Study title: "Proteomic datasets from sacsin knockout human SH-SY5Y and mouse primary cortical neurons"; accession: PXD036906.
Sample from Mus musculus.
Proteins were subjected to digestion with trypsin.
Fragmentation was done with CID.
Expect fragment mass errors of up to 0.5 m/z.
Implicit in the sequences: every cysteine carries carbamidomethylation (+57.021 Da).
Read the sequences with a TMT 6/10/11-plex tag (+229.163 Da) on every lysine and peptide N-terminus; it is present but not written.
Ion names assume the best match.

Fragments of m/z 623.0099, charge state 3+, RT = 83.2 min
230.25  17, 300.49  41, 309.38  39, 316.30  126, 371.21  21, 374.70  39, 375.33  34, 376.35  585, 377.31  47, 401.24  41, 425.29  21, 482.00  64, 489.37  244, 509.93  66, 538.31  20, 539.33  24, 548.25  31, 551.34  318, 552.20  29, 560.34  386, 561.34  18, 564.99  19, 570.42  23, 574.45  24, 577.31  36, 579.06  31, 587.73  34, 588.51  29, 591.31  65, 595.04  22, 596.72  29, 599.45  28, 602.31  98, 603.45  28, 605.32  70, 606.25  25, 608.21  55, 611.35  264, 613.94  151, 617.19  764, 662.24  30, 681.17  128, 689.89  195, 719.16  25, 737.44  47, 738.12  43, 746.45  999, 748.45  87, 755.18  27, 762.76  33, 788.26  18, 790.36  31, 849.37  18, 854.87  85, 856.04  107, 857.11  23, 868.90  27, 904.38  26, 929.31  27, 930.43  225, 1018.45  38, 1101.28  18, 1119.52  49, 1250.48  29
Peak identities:
mz,ion
374.70,y4^2
376.35,y1
377.31,y1 13C
425.29,y5^2
489.37,y2
509.93,b7^2
539.33,y7^2
551.34,b8-H2O^2
560.34,b8^2
591.31,b3
599.45,y3-H2O
617.19,precursor-H2O^3
662.24,b4
681.17,b10-H2O^2 or b10-NH3^2
689.89,b10^2
737.44,b11-H2O^2
746.45,b11^2
748.45,y4
790.36,b5
904.38,b6
1018.45,b7
1119.52,b8
1250.48,b9
Best hit: DFVAQNNTMQIK, 0.99
Modifications: only the fixed ones; Elemental formula: C76[13C]8H137N19[15N]2O24S; Precursor mass error: +0.2 ppm; Bonds covered: 9 of 11; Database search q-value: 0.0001; Protein: Protein VAC14 homolog (Vac14, Q80WQ2); Taxon: Mus musculus; Precursor neutral mass: 1866.008 Da